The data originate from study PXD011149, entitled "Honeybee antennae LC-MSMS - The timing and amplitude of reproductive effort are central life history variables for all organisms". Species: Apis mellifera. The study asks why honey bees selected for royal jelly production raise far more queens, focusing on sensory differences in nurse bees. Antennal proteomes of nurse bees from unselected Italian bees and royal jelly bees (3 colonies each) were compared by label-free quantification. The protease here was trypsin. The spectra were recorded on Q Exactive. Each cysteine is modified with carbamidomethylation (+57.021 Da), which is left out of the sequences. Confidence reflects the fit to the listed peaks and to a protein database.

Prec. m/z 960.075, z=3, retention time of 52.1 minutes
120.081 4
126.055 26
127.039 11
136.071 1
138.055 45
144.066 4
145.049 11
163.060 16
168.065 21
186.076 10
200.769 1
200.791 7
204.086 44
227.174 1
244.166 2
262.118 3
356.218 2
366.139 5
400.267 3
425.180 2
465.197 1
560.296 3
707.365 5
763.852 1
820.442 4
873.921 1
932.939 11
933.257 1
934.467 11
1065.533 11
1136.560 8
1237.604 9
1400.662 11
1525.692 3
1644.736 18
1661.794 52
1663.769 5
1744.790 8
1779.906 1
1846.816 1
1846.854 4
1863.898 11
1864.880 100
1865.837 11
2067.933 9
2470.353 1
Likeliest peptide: FN[Glycan:HexNAc2Hex5]YTAMNLFCRPK (0.90)
Modifications: an N-glycan of composition HexNAc2Hex5 on N2
Elemental formula: C121H188N22O54S2
Calculated monoisotopic mass: 2877.2083 Da
Matched intensity: 70%
Cleavages seen: 9 of 12
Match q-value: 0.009
Source protein: Uncharacterized protein LOC408695 (LOC408695, A0A7M7R306)
Position in protein: 71-83
Neutral mass: 2877.203 Da
Peak assignments: Y1 = 1864.880, Y0 = 1661.794, oxonium HexNAc fragment = 138.055, oxonium HexNAc = 204.086, oxonium HexNAc-2H2O = 168.065, y11 = 1400.662, Y1++ = 932.939, y8 = 1065.533, oxonium HexNAc-H2O = 186.076, Y2 = 2067.933, y10 = 1237.604, y9 = 1136.560, oxonium HexHexNAc = 366.139, y5 = 707.365, oxonium HexNAc fragment = 144.066, imm F = 120.081, y6 = 820.442, y4 = 560.296, b2 = 262.118, y3 = 400.267, b3 = 425.180, y2 = 244.166